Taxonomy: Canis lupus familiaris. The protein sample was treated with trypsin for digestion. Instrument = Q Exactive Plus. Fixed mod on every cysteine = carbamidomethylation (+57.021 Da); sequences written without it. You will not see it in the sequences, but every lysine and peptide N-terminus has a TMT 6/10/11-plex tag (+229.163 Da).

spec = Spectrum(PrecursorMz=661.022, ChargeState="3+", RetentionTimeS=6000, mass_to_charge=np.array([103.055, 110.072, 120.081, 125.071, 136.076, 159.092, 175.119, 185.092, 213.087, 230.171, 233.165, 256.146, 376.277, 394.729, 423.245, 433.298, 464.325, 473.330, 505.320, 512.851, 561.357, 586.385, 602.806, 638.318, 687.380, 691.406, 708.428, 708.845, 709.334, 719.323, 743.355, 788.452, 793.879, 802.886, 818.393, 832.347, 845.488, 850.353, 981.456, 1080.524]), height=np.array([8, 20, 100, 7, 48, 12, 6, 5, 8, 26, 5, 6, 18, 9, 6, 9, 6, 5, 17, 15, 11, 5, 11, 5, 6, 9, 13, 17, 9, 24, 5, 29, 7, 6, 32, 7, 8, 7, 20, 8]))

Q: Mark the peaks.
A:
- 136.076: immonium Y
- 159.092: immonium W
- 230.171: cleaved tag
- 376.277: y1
- 394.729: y4^2+
- 505.320: y2
- 719.323: b4
- 788.452: y4
- 818.393: b5
- 981.456: b6
- 1080.524: b7

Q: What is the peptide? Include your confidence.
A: CEAEVYVIPWEK
How sure: very high, 99%

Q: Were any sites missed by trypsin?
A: None.

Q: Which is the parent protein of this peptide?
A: Thiol proteinase inhibitor (A0A8C0SVC3), residues 351 to 362; the same sequence is also encoded elsewhere (other genes: 4).